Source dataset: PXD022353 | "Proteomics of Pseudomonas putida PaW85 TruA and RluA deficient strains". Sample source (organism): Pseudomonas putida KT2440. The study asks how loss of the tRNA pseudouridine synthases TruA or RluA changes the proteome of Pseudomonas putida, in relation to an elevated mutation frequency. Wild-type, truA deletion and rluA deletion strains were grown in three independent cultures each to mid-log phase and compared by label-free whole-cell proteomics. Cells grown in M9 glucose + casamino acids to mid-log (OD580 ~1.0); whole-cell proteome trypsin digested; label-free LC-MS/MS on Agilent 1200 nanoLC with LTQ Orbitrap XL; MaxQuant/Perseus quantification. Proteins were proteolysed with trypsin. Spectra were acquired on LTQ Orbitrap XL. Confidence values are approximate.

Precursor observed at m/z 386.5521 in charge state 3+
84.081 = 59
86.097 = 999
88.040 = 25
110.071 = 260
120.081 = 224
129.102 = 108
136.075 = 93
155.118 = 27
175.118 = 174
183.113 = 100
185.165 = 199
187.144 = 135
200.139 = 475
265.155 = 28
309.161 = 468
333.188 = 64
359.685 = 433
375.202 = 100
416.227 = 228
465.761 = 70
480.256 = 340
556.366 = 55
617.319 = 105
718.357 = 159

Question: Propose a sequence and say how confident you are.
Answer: NLVLTHFSAR
How sure: 0.99
Runners-up: none close

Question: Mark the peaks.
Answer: 86.097: immonium L/I, 200.139: a_2+, 309.161: y_5++, 359.685: y_6++, 480.256: y_4+, 110.071: immonium H, 416.227: y_7++, 120.081: immonium F, 175.118: y_1+, 718.357: y_6+, 617.319: y_5+, 465.761: y_8++, 333.188: y_3+

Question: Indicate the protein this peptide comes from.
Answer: Ribonuclease Z (rnz, Q88FQ4), residues 263 to 272.

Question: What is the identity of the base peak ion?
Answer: m/z 86.097 is labelled immonium L/I, which refers to the immonium ion of leucine or isoleucine.

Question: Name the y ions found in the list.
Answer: y1, y3, y4, y5, y6, y7 and y8.

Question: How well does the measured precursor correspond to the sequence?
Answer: The mass error is -0.7 ppm, as the calculated m/z is 386.5524.